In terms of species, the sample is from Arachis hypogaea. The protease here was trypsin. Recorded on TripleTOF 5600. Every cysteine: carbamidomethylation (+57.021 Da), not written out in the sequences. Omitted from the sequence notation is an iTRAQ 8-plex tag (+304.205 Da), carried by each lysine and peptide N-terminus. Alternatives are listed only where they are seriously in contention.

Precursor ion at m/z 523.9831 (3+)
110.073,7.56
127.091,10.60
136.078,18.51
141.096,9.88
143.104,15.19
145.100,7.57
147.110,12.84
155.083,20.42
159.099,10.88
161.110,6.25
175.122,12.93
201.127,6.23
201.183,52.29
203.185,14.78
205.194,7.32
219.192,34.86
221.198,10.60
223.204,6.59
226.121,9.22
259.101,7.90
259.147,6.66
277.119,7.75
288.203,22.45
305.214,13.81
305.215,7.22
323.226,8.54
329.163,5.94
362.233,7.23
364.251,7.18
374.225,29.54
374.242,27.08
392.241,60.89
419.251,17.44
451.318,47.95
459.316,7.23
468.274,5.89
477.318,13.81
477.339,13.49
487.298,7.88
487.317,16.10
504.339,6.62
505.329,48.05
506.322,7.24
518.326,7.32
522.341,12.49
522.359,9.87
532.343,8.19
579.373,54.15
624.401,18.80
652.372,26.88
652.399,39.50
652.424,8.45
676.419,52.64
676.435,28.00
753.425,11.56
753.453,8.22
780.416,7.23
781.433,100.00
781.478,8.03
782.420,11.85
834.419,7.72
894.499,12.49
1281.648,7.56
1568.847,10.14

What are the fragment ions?
451.318 → y1 +K
522.359 → y2 +A
579.373 → y3 +G
676.435 → y4 +P
392.241 → b1 +S
505.329 → b2 +I
652.399 → b3 +F
781.433 → b4 +E
487.317 → b2-H2O
364.251 → a1
477.339 → a2
624.401 → a3
305.214 → tag ion

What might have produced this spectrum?
1) SIFEIPGAK - near certain, 99%

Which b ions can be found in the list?
b1, b2, b3 and b4.

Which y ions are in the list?
y1, y2, y3 and y4.